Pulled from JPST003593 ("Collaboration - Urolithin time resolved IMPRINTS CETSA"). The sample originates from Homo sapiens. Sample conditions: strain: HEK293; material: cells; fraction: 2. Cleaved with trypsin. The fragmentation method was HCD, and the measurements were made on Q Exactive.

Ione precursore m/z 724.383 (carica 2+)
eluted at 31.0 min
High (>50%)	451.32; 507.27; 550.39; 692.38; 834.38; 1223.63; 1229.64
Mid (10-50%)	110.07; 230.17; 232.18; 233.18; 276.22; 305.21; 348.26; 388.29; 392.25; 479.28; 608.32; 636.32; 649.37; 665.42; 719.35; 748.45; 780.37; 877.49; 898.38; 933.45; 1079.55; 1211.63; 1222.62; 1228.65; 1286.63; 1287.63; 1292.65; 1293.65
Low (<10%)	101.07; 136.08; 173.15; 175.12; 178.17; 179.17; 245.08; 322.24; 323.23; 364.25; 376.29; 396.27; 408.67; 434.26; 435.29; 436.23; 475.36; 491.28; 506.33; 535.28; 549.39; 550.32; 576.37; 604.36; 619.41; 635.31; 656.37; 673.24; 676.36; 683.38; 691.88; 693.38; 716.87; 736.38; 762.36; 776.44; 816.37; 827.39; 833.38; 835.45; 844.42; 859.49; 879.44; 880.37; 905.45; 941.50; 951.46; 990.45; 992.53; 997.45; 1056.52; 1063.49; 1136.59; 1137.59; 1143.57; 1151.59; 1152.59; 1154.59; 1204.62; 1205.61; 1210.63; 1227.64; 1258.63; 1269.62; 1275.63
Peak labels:
451.32	y1 +K(+304.21)
550.39	y2 +V
665.42	y3 +N(+0.98)
941.50	y5 +EM(+15.99)
1056.52	y6 +D
392.25	b1 +(+304.21)-S
507.27	b2 +D
636.32	b3 +E
898.38	b5 +M(+15.99)N(+0.98)
997.45	b6 +V
748.45	y4-CH4SO
877.49	y5-CH4SO
719.35	b4-CH4SO
834.38	b5-CH4SO
880.37	b5-H2O
933.45	b6-CH4SO
364.25	a1
479.28	a2
608.32	a3
692.38	precursor-CH4SO²⁺
305.21	whole tag
Proposed peptides: {"(+304.21)-SDEM(+15.99)N(+0.98)VK(+304.21)": 0.99}
Modified residues: a TMTpro tag on the N-terminus, oxidation on M4, deamidation on N5 and a TMTpro tag on K7
Theoretical neutral mass: 1446.7521 Da
Bonds covered: 6 of 6
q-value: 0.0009
Protein match: Myosin light polypeptide 6 (MYL6, P60660)
Neutral mass: 1446.751 Da
Residues whose order the peaks leave open: none